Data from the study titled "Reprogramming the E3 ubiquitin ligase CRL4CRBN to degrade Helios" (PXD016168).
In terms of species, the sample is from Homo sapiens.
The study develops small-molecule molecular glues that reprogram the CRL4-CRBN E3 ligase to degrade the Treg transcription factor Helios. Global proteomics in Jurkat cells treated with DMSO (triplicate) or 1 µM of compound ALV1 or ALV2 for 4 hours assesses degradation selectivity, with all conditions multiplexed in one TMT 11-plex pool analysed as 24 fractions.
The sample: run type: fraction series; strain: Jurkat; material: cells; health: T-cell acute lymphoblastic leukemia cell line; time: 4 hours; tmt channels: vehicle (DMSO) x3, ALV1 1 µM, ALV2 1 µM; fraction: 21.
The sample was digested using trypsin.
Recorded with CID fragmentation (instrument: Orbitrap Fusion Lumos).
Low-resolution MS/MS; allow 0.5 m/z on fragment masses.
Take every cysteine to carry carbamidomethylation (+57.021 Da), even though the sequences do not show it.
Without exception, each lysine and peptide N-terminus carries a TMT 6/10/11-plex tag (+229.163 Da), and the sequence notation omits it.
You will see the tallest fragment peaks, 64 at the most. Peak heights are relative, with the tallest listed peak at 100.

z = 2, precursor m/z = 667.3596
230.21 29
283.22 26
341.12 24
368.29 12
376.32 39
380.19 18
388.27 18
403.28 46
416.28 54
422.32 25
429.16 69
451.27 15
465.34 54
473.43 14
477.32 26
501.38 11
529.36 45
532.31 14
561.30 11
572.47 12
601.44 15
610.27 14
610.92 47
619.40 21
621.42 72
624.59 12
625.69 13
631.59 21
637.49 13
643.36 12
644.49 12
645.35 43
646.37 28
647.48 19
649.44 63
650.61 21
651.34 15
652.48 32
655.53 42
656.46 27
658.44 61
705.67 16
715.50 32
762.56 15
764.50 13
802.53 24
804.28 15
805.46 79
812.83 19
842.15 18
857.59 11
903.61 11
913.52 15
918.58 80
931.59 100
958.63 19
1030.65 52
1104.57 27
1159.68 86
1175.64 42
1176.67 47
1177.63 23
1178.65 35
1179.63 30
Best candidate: WLWSEVER, probability 99%
PTMs: only the fixed ones | Elemental formula: C60[13C]4H93N14[15N]O16 | Calculated mass: 1332.7029 Da | Precursor error: +1.3 ppm | Matched intensity: 38% | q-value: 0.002 | Source protein: Threonine--tRNA ligase 2, cytoplasmic (TARS3, A2RTX5) | Species: Homo sapiens | Measured neutral mass: 1332.705 Da | Order not shown by the fragments: none
Fragment ions:
931.59 b5
1159.68 b7
918.58 y7
805.46 y6
658.44 precursor-H2O 2+
416.28 b1
1030.65 b6
403.28 y3
529.36 b2
715.50 b3
802.53 b4
619.40 y5
388.27 a1
913.52 b5-H2O
532.31 y4
903.61 a5
501.38 a2